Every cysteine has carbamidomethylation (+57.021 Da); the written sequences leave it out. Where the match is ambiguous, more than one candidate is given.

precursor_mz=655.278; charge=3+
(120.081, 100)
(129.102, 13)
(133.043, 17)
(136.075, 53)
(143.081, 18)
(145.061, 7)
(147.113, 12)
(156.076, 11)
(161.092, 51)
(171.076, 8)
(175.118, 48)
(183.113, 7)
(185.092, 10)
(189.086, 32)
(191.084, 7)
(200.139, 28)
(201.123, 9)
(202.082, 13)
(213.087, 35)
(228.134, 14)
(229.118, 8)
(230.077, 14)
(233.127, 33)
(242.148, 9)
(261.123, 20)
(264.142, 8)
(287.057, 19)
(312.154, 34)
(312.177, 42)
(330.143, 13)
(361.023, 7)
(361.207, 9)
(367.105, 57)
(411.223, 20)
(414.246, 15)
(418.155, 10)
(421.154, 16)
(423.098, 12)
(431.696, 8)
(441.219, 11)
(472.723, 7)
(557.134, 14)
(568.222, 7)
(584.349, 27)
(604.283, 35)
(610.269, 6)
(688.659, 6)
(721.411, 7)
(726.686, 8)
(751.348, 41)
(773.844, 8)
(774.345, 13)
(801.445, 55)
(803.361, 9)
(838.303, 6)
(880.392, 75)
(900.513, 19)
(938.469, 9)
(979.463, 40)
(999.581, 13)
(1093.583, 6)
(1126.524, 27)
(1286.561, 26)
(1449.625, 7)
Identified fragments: y1 175.12 | y2 312.18 | y3 441.22 | y4 604.28 | y5 751.35 | y6 880.39 | y7 979.46 | y8 1126.52 | y9 1286.56 | y10 1449.63 | y11(2+) 773.84 | b2 189.09 | b4 418.16 | b7 838.30 | y6-18(2+) 431.70 | b2-18 171.08 | a2 161.09 | int(DP-28) 185.09 | int(VE-28) 201.12 | int(SN) 202.08 | int(DP) 213.09 | int(VE) 229.12 | int(ND) 230.08 | int(PY-28) 233.13 | int(PY) 261.12 | int(PYC) 421.15 | int(PYCF) 568.22 | immonium F 120.08 | immonium C(cam) 133.04 | immonium Y 136.08 | y11(2+) M+1 774.35
Call: TSNDPYCFVEFYEHR (confidence 0.99)
Modifications: only the fixed ones
Formula: C88H118N22O28S
Theoretical neutral mass: 1962.8207 Da
Explained intensity: 62%
Bonds covered: 12 of 14
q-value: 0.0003
Species: Homo sapiens
Observed mass: 1962.812 Da
Cleavage: one end was not made by the enzyme

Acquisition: Taxonomy: Homo sapiens. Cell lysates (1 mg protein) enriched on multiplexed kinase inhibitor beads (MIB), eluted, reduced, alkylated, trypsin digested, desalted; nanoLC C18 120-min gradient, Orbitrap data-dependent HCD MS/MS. Sample details: strain: hTERT ipn02.3 2lambda Schwann cell line; material: cultured Schwann cells; genotype: NF2 knockout; clone: NF2 knockout clone 3; medium: DMEM with 10% fetal bovine serum; extract: multiplexed kinase inhibitor bead (MIB) enrichment. Peptides were produced with trypsin as the protease. Mass spectrometer: Q Exactive HF. Fragmentation method: HCD.